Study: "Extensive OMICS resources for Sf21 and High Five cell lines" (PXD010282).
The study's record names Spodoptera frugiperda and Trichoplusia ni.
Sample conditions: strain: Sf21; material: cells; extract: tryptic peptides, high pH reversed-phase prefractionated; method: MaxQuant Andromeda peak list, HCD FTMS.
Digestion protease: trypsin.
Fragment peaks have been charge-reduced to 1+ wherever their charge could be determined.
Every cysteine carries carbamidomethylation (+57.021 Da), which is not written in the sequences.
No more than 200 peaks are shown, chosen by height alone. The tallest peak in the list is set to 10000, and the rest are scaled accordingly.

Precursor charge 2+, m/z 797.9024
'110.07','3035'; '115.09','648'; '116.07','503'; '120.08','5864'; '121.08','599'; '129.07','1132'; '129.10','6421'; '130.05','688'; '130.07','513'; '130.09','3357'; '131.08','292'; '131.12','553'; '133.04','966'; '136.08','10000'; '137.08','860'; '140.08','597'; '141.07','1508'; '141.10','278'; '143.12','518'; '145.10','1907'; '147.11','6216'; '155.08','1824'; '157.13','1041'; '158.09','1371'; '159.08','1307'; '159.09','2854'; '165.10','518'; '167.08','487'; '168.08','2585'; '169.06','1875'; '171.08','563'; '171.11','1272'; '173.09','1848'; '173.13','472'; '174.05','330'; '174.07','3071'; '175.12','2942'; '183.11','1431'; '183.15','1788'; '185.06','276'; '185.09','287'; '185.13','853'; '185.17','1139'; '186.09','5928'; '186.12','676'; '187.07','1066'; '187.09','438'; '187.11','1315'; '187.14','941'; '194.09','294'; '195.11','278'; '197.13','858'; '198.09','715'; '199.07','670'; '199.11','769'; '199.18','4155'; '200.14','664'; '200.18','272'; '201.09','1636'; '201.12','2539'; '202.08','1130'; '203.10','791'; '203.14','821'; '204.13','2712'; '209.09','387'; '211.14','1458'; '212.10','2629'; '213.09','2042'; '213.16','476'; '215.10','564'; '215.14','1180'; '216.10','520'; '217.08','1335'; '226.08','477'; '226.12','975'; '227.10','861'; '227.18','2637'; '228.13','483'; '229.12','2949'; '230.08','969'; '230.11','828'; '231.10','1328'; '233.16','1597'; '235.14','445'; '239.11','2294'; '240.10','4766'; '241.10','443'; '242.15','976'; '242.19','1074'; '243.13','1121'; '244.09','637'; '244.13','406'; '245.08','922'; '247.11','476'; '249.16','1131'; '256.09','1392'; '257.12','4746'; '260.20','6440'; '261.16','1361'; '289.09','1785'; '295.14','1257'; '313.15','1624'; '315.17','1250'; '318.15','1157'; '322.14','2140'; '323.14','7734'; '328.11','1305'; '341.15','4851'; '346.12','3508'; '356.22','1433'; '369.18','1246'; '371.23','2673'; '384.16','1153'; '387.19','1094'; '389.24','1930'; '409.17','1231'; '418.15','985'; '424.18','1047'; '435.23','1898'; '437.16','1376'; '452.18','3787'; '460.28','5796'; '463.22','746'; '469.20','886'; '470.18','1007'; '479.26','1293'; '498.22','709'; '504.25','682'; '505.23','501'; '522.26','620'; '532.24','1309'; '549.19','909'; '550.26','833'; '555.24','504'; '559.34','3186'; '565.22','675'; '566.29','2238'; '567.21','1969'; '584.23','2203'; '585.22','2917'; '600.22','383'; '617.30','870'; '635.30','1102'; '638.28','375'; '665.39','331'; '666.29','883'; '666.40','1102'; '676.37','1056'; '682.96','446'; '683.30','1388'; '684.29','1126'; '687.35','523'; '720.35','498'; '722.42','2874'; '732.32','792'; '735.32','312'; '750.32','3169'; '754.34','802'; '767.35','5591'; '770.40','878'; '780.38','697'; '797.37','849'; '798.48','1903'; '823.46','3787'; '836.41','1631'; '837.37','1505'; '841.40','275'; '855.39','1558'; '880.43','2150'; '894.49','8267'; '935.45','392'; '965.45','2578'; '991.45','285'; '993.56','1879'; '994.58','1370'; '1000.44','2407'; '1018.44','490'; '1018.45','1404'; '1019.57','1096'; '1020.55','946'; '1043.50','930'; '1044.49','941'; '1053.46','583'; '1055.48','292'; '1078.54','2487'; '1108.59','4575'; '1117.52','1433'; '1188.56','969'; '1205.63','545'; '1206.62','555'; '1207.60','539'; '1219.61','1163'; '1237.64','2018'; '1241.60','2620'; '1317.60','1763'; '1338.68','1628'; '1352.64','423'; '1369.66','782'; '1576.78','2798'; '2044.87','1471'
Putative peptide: QGATEDVATYVAELK (99%)
Mods: none | Formula: C69H111N17O26 | Calculated mass: 1593.7886 Da | Bonds covered: 13 of 14 | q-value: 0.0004 | Precursor neutral mass: 1593.790 Da
Identified fragments:
int GA: 129.07
y1-H2O: 129.10
y1-NH3: 130.09
Y immonium: 136.08
Y immonium isotope: 137.08
int VA-CO: 143.12
int AT-CO: 145.10
y1: 147.11
int AT-H2O: 155.08
a2: 158.09
b2-H2O: 168.08
b2-NH3: 169.06
int VA: 171.11
int AT: 173.09
b2: 186.09
b2 isotope: 187.09
int DV-CO: 187.11
int AE: 201.09
int TE-CO: 203.10
int GAT-H2O: 212.10
int TE-H2O: 213.09
int DV: 215.10
int EL-CO: 215.14
int ED-CO: 217.08
int GAT: 230.11
int TE: 231.10
b3-H2O: 239.11
b3-NH3: 240.10
b3-NH3 isotope: 241.10
y2-H2O: 242.19
int EL: 243.13
int ED: 245.08
b3: 257.12
y2: 260.20
int TED-H2O: 328.11
b4-NH3: 341.15
int TED: 346.12
y3-H2O: 371.23
int DVAT: 387.19
y3: 389.24
int VATY: 435.23
y4: 460.28
int YVAE: 463.22
b5-H2O: 469.20
y5: 559.34
b6-H2O: 584.23
b6-NH3: 585.22
b7-H2O: 683.30
y6: 722.42
b8-H2O: 754.34
y7: 823.46
b9-H2O: 855.39
y8: 894.49
y9: 993.56
b10-H2O: 1018.45
y10: 1108.59
b11-H2O: 1117.52
b12-H2O: 1188.56
y11-H2O: 1219.61
y11: 1237.64
b13-H2O: 1317.60
y12: 1338.68